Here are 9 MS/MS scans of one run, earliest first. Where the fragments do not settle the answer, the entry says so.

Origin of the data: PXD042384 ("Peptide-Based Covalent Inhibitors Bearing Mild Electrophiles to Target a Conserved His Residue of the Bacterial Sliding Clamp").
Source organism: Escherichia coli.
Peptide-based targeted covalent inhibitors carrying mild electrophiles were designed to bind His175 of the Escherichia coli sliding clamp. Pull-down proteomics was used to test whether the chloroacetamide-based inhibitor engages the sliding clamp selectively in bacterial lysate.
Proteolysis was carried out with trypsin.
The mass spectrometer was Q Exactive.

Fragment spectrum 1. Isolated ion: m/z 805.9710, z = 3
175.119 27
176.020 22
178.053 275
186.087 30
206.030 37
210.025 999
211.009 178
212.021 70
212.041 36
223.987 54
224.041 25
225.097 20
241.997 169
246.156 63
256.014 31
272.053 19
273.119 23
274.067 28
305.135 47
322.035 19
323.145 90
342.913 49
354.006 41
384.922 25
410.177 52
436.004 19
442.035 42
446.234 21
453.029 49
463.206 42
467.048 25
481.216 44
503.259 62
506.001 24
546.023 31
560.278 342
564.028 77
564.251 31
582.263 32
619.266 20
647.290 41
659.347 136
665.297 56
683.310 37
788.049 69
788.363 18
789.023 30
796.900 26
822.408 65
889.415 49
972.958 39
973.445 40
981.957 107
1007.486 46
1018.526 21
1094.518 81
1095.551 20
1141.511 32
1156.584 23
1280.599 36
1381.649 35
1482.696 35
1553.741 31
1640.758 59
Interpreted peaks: none
Assignment: no confident match

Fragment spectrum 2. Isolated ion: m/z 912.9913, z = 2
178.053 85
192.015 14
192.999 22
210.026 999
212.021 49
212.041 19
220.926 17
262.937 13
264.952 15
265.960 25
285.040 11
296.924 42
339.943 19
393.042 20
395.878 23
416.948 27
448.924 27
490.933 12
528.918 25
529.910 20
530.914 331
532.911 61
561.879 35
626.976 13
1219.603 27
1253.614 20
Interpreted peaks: none
Assignment: no peptide assigned

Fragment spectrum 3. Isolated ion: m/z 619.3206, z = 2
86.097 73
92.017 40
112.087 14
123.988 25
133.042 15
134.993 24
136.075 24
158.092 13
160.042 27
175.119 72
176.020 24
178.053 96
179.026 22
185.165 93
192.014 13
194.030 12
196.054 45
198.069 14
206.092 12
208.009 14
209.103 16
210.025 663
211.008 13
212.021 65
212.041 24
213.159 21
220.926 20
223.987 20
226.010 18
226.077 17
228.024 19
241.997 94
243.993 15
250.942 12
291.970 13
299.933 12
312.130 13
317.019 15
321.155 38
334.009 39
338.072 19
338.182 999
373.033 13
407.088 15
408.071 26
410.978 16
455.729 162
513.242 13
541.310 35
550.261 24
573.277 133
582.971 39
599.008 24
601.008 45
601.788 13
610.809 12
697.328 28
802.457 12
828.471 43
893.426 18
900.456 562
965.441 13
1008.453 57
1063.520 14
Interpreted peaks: [(175.119, "y1"), (338.182, "y2"), (550.261, "y4"), (697.328, "y5"), (455.729, "y7(2+)"), (513.242, "y8(2+)"), (213.159, "b2"), (541.310, "b5"), (900.456, "b8"), (1063.520, "b9"), (158.092, "y1-17"), (321.155, "y2-17"), (893.426, "y7-17"), (1008.453, "y8-17"), (185.165, "a2"), (610.809, "precursor-17(2+)"), (86.097, "immonium L/I"), (112.087, "immonium R-17"), (136.075, "immonium Y")]
Assignment: LVDGRFPDYR 0.98
Protein match: Beta sliding clamp (dnaN, P0A990) | Residues: 236-245

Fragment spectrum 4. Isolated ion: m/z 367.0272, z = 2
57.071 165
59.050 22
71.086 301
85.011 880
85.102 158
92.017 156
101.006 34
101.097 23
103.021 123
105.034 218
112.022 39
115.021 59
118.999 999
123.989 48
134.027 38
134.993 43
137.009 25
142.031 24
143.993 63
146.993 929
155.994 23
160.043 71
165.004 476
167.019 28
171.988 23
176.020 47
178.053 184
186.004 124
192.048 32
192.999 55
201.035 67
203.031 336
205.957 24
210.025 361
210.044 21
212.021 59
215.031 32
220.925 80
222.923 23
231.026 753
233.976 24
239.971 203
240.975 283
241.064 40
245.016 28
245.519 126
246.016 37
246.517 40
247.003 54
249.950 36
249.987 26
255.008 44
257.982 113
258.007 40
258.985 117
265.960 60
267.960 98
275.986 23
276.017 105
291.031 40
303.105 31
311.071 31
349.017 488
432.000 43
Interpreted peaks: none
Assignment: unidentified

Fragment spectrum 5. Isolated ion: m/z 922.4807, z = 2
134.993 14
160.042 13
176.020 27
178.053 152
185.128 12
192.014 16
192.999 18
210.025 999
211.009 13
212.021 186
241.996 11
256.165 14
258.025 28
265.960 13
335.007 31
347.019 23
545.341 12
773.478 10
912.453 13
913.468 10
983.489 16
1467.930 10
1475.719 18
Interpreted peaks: [(545.341, "y5"), (912.453, "y8"), (983.489, "y9"), (1475.719, "y13"), (185.128, "b2"), (256.165, "b3"), (913.468, "precursor-18(2+)")]
Assignment: IAAIDYTLAHDDGISLR 0.90
Protein match: Phosphoenolpyruvate synthase regulatory protein (ppsR, P0A8A6) | Residues: 130-146

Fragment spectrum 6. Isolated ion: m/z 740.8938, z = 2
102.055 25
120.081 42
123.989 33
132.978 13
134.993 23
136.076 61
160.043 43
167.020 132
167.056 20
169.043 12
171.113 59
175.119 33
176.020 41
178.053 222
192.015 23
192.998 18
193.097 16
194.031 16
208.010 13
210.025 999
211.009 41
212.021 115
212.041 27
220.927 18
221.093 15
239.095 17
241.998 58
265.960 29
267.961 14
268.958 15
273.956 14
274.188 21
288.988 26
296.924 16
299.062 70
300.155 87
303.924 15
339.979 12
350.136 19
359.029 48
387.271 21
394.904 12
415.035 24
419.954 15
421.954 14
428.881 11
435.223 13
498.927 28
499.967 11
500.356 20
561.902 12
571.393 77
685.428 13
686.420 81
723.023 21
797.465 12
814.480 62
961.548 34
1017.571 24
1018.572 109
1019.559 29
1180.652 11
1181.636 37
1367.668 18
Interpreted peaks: none
Assignment: none found
A peptide near this m/z would explain some peaks: LGEYGFQNALIVR, charge 2, m/z 740.40; its peaks: b2 171.113, y1 175.119, y2 274.188, b3 300.155, y3 387.271, y4 500.356, y5 571.393, y10 1180.652

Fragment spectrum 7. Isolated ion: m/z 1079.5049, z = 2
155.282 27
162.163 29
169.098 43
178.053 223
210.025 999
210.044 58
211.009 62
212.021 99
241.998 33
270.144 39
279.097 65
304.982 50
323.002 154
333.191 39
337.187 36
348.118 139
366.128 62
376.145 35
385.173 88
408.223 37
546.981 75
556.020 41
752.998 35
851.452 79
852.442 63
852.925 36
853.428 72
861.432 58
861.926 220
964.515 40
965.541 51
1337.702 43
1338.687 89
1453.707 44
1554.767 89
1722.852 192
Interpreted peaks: none
Assignment: no confident match

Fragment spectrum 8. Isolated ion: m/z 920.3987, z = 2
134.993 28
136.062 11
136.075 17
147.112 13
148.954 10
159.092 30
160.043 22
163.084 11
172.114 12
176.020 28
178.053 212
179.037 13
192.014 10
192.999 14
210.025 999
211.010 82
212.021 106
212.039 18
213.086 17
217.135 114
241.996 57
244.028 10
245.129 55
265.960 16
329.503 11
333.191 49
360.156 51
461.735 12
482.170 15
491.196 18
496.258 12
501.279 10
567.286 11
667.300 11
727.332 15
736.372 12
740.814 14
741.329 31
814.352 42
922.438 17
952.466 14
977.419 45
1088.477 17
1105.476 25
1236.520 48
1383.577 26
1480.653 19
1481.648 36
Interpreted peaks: [(147.112, "y1"), (333.191, "y2"), (496.258, "y3"), (567.286, "y4"), (727.332, "y5"), (814.352, "y6"), (977.419, "y7"), (1105.476, "y8"), (1236.520, "y9"), (1383.577, "y10"), (1480.653, "y11"), (740.814, "y11(2+)"), (245.129, "b2"), (360.156, "b3"), (217.135, "a2"), (482.170, "int(YSC(+57.02)A)"), (491.196, "int(DPFM)"), (136.075, "immonium Y"), (159.092, "immonium W")]
Assignment: MLDPFMQYSC(+57.02)AYWK 0.99
Protein match: Cyclopropane-fatty-acyl-phospholipid synthase (cfa, P0A9H7) | Residues: 130-143

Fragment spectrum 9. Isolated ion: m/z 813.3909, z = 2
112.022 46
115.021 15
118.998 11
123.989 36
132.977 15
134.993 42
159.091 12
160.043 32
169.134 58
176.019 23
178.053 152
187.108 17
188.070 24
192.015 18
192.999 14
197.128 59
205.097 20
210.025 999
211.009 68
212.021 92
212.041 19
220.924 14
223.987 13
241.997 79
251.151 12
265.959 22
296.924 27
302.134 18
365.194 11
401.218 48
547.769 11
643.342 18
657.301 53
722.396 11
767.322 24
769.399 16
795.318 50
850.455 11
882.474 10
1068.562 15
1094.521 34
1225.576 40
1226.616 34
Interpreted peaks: [(205.097, "y1"), (401.218, "y3"), (251.151, "b2"), (365.194, "b3"), (722.396, "b6"), (850.455, "b7"), (1094.521, "b9"), (547.769, "b9(2+)"), (1225.576, "b10"), (159.091, "immonium W")]
Assignment: LHNPFLQDEMPVW 0.90
Protein match: Hydroxyacylglutathione hydrolase GloC (gloC, P75849) | Residues: 203-215